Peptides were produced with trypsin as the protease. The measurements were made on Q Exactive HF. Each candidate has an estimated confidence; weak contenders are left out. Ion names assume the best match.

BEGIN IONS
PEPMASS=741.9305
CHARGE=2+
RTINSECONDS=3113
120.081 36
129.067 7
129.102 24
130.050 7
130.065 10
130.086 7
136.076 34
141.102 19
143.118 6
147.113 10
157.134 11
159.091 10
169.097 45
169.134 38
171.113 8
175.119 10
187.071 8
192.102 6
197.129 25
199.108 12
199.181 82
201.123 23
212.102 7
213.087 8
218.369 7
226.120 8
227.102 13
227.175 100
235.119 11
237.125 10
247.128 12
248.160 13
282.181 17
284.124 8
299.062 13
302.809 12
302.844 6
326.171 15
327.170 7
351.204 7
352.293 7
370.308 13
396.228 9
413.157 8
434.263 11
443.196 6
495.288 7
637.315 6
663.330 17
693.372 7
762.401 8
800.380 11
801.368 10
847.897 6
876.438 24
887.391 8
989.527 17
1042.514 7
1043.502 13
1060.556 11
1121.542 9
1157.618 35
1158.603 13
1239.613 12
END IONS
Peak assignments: y1 +K at 147.113; y2 +T at 248.160; y4 +SV at 434.263; y6 +ND at 663.330; y7 +V at 762.401; y8 +N at 876.438; y9 +I at 989.527; y10 +A at 1060.556; y11 +P at 1157.618; b2 +LL at 227.175; y1-H2O at 129.102; y1-NH3 at 130.086; a2 at 199.181; PAI internal at 282.181
Possible identities:
1. LLVPAINVNDSVTK	99%
PTMs: none; Bond coverage: 10 of 13; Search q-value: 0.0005; Precursor neutral mass: 1481.846 Da